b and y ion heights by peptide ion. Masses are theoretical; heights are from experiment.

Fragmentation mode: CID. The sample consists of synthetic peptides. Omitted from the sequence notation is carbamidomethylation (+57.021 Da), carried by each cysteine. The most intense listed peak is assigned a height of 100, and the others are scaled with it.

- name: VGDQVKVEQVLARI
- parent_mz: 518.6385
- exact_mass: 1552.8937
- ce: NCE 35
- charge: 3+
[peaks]
157.097 3% (b2);
180.124 1% (y3^2);
236.666 2% (y4^2);
272.124 7% (b3);
286.200 4% (y5^2);
288.203 6% (y2);
350.229 20% (y6^2);
359.240 54% (y3);
400.183 11% (b4);
428.232 11% (b8^2);
464.285 6% (y8^2);
472.324 86% (y4);
492.261 27% (b9^2);
499.251 58% (b5);
528.332 21% (y9^2);
541.796 26% (b10^2);
571.393 36% (y5);
577.866 20% (y10^2);
598.338 7% (b11^2);
627.346 7% (b6);
633.856 8% (b12^2);
641.896 20% (y11^2);
699.409 89% (y12^2);
699.451 89% (y6);
711.907 21% (b13^2);
726.414 6% (b7);
727.920 100% (y13^2);
828.494 2% (y7);
855.457 8% (b8);
927.562 1% (y8);
983.516 10% (b9);
1082.584 2% (b10)
$$$$

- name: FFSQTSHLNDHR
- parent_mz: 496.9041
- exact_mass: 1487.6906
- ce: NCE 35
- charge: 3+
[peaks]
175.119 1% (y1);
271.128 1% (y4^2);
295.144 12% (b2);
312.178 14% (y2);
327.670 1% (y5^2);
382.176 2% (b3);
396.199 1% (y6^2);
427.205 1% (y3);
439.715 1% (y7^2);
474.732 1% (b8^2);
490.239 2% (y8^2);
510.235 1% (b4);
531.754 1% (b9^2);
541.248 2% (y4);
554.268 3% (y9^2);
589.267 16% (b10^2);
597.784 100% (y10^2);
611.282 1% (b5);
654.332 1% (y5);
657.797 1% (b11^2);
671.318 9% (y11^2);
698.314 1% (b6);
791.391 1% (y6);
835.373 1% (b7);
948.457 1% (b8);
979.470 1% (y8);
1177.527 1% (b10)
$$$$

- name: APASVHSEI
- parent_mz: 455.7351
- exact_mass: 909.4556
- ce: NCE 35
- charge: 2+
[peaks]
132.102 1% (y1);
169.097 10% (b2);
240.134 6% (b3);
243.121 3% (y4^2);
261.145 1% (y2);
282.150 1% (b6^2);
325.666 2% (b7^2);
327.166 2% (b4);
336.172 1% (y6^2);
348.177 5% (y3);
371.690 6% (y7^2);
390.188 44% (b8^2);
420.217 100% (y8^2);
426.235 3% (b5);
485.235 5% (y4);
563.294 9% (b6);
584.304 5% (y5);
650.326 4% (b7);
671.336 15% (y6);
742.373 34% (y7);
779.368 13% (b8);
839.426 3% (y8)
$$$$

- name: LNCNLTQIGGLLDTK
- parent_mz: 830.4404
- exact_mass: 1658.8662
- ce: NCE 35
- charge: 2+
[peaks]
248.160 6% (y2);
352.203 1% (y7^2);
363.187 14% (y3);
388.165 6% (b3);
472.774 2% (y9^2);
476.271 21% (y4);
502.208 8% (b4);
523.298 1% (y10^2);
589.356 6% (y5);
615.292 16% (b5);
646.377 20% (y6);
703.398 100% (y7);
716.877 21% (y13^2);
773.898 6% (y14^2);
816.483 43% (y8);
844.398 7% (b7);
944.541 20% (y9);
957.482 26% (b8);
1014.504 7% (b9);
1045.589 43% (y10);
1071.525 3% (b10);
1158.673 9% (y11);
1184.609 12% (b11);
1272.716 6% (y12);
1297.693 11% (b12);
1412.720 13% (b13);
1432.746 4% (y13);
1513.768 3% (b14)
$$$$

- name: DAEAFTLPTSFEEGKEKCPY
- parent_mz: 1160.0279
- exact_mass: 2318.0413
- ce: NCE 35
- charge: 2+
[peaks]
387.151 2% (b4);
439.165 5% (y3);
534.219 2% (b5);
567.260 2% (y4);
635.267 6% (b6);
643.790 1% (y10^2);
687.306 1% (y11^2);
696.302 3% (y5);
748.351 7% (b7);
786.356 6% (y13^2);
812.380 1% (b15^2);
824.397 2% (y6);
842.898 4% (y14^2);
845.404 1% (b8);
881.419 12% (y7);
893.422 6% (y15^2);
940.949 2% (b17^2);
946.452 2% (b9);
966.956 11% (y16^2);
1002.475 15% (y17^2);
1010.461 7% (y8);
1020.965 45% (b18^2);
1033.484 1% (b10);
1066.996 2% (y18^2);
1069.491 3% (b19^2);
1102.514 22% (y19^2);
1139.504 6% (y9);
1180.552 1% (b11);
1286.572 7% (y10);
1309.595 2% (b12);
1373.604 5% (y11);
1438.637 1% (b13);
1474.652 3% (y12);
1495.659 1% (b14);
1571.705 100% (y13);
1623.754 1% (b15);
1684.789 12% (y14);
1752.796 4% (b16);
1785.836 8% (y15);
1880.891 11% (b17);
1932.905 2% (y16)
$$$$